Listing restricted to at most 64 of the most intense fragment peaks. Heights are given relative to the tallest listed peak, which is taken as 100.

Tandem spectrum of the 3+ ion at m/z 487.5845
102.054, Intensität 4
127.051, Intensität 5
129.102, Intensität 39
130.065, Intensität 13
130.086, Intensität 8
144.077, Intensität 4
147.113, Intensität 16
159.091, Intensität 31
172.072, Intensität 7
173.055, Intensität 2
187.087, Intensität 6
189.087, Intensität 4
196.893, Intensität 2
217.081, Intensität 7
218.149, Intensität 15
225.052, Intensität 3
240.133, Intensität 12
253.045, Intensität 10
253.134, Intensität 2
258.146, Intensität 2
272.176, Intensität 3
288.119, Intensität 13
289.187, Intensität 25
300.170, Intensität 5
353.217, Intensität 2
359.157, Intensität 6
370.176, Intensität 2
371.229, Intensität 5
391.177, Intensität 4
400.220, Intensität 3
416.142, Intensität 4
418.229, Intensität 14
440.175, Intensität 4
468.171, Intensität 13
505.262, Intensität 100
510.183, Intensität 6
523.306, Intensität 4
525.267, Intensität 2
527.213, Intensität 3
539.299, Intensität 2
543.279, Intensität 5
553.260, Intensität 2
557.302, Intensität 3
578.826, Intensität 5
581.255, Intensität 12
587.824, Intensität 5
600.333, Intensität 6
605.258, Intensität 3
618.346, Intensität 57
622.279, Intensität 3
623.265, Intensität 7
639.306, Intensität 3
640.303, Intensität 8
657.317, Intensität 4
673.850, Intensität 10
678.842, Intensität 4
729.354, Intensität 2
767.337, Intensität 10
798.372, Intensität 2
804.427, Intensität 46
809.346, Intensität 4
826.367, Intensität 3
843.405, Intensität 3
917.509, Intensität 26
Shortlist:
1) NGDEKLWLSEAAK	0.99
Modified residues: none
Calculated mass: 1459.7307 Da
From protein: Glucose-6-phosphate 1-epimerase (SMACR_04833, A0A8S8ZRA4)
Protein's organism: Sordaria macrospora
Measured neutral mass: 1459.732 Da
Residues whose order the peaks leave open: none
Peak annotations: 102.054 = imm(E); 129.102 = y1-H2O; 130.086 = y1-NH3; 144.077 = a2; 147.113 = y1; 159.091 = imm(W); 172.072 = b2; 173.055 = int(GD); 189.087 = int(SE-CO); 217.081 = int(SE); 218.149 = y2; 240.133 = int(EK-H2O); 253.134 = y5²⁺; 258.146 = int(EK); 272.176 = int(LW-CO); 288.119 = int(SEA); 289.187 = y3; 300.170 = int(LW); 353.217 = int(EKL-H2O); 359.157 = int(SEAA); 371.229 = int(EKL); 400.220 = y4-H2O; 416.142 = b4; 418.229 = y4; 505.262 = y5; 523.306 = y9²⁺; 527.213 = b5-NH3; 578.826 = y10-H2O²⁺; 587.824 = y10²⁺; 600.333 = y6-H2O; 618.346 = y6; 639.306 = b6-H2O; 657.317 = b6; 673.850 = y12²⁺; 804.427 = y7; 826.367 = b7-NH3; 843.405 = b7; 917.509 = y8

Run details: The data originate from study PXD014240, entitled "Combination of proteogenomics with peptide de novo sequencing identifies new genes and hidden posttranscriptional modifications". Source organism: Sordaria macrospora. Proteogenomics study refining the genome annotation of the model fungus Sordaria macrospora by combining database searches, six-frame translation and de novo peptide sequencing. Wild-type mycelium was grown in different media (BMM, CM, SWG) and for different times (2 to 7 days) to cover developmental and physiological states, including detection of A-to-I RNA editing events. Sample conditions: strain: R19027 (wild type); genotype: wild type; genome: PRJNA391581; material: mycelium; time: 7 days; medium: BMM liquid medium; method: trypsin digestion, pH 8. enzyme=trypsin.